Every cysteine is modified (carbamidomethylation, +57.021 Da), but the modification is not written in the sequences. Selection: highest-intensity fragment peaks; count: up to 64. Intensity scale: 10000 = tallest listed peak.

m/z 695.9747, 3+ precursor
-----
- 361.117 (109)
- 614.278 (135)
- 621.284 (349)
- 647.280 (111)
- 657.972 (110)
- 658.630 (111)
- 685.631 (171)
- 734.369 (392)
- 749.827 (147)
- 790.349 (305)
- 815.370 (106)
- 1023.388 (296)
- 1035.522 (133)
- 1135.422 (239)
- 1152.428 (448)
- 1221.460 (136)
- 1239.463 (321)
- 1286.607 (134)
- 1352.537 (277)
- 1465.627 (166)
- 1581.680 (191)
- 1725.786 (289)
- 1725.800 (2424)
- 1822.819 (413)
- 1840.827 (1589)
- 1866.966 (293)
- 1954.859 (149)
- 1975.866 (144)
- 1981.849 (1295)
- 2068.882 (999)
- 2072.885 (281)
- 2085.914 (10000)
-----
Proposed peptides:
1) NMDPLNDNVTSLLNASSDK + a calcium ion in place of two protons (+37.947 Da) (site open) (prob. 40%)
Precursor neutral mass: 2084.902 Da
Assignments: b3 361.12; y17+++ 614.28; y6 621.28; y7 734.37; y14-NH3++ 749.83; y10 1035.52; b10 1152.43; b11-H2O 1221.46; b11 1239.46; b12 1352.54; b13 1465.63; y16 1725.80; y17-H2O 1822.82; y17 1840.83; y18-NH3 1954.86; precursor 2085.91

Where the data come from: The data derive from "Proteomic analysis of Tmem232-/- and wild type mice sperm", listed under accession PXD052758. The analysed material came from Mus musculus. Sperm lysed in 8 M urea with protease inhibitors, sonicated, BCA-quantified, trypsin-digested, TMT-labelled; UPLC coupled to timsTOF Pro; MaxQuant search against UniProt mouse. The sample: material: sperm from caudal epididymis; time: 8 weeks old; multiplexed genotypes: Tmem232 knockout and wild type. Peptides were produced with trypsin as the protease. MS used: timsTOF Pro. Note that fragments of known charge are reported as if singly charged.